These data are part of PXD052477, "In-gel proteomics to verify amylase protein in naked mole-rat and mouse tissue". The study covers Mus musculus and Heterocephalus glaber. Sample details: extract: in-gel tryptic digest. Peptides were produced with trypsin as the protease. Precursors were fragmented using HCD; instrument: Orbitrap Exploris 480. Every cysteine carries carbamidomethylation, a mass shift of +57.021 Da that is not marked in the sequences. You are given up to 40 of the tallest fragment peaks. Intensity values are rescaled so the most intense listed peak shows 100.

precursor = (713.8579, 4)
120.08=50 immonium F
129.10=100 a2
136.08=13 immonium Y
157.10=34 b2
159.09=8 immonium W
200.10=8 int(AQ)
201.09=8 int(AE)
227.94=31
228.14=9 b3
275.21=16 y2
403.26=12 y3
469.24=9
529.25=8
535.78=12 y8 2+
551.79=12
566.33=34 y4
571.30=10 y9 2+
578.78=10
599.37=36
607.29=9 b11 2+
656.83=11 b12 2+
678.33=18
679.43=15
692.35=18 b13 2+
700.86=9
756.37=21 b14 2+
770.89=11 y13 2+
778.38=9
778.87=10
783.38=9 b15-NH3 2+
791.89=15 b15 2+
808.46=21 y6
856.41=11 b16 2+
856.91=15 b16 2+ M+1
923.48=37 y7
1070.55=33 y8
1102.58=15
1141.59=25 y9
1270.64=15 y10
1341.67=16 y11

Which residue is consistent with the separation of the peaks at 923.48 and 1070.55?
The spacing of 147.07 matches phenylalanine (F), whose residue mass is 147.07.

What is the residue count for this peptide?
Number of residues: 25.

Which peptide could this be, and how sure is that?
GVAGDWKNHFTVAQAEAFDEIYQKK
Reliability: 0.99

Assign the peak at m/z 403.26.
m/z 403.26 is labelled y3, which refers to the last 3 residues (QKK), charge 1+.